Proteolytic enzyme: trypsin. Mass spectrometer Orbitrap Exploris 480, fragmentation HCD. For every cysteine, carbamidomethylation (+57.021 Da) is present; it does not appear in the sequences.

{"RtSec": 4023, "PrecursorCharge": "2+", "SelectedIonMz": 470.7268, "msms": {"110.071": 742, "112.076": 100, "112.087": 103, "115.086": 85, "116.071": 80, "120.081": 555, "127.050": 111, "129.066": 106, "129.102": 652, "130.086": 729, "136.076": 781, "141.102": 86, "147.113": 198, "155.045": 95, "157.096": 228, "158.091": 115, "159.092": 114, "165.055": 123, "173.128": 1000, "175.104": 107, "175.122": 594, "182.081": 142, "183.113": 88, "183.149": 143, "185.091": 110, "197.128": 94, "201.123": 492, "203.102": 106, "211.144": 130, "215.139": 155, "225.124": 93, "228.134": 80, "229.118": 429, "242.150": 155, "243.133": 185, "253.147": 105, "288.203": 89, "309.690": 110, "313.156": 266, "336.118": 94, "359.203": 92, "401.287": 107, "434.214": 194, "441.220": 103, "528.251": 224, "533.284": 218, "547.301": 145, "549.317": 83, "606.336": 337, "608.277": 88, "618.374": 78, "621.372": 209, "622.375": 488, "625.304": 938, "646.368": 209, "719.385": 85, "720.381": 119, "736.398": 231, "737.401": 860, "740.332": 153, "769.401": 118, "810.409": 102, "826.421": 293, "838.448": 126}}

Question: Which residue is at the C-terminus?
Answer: Arginine [R].

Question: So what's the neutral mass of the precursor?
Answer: 939.439 Da, i.e. (m/z − 1.00728) × 2.

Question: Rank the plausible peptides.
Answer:
  SLDPSHER [99%]

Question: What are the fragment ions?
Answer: 110.07 (imm. H), 112.09 (imm. R-NH3), 158.09 (y1-NH3), 173.13 (a2), 183.11 (b2-H2O), 201.12 (b2), 313.16 (y5^2), 441.22 (y3), 528.25 (y4), 608.28 (y5-NH3), 625.30 (y5), 740.33 (y6)

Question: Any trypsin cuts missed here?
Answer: There are none.